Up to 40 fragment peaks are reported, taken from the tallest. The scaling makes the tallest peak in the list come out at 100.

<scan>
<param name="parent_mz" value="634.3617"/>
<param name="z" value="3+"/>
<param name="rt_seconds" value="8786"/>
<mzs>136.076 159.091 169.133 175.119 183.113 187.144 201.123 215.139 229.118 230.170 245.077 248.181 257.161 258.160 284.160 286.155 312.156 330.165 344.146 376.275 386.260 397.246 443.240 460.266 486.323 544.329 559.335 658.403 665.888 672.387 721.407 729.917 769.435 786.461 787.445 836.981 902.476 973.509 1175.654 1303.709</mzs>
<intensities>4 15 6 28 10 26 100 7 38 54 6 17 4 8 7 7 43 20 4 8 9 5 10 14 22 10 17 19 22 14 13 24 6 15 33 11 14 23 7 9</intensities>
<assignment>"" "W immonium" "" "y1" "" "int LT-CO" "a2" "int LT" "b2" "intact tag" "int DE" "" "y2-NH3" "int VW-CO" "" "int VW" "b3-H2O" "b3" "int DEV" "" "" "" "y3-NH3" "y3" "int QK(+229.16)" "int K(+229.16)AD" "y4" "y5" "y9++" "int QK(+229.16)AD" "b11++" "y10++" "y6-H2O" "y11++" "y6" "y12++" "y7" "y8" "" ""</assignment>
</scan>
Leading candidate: DLTIQK(+229.16)ADEVVWVR
Posterior probability: 0.99
PTMs: a TMT 6/10/11-plex tag on K6
Chemical formula: C83[13C]4H142N21[15N]O25
Monoisotopic mass: 1900.0621 Da
Backbone bonds with an ion: 11 of 13
Protein match: Aspartate--tRNA ligase, cytoplasmic (DARS1, P14868)
Precursor neutral mass: 1900.063 Da
Residues whose order the peaks leave open: D1-L2, W12-V13

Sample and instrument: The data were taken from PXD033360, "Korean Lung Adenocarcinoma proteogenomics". Sample source (organism): Homo sapiens. The sample: material: lung tissue; clinical group: never-smoker lung adenocarcinoma without EGFR or ALK alteration; extract: tryptic peptides, high-pH reversed-phase fraction, global proteome; fraction: 6. Digestion protease: trypsin. Acquisition details: instrument Q Exactive, fragmentation HCD.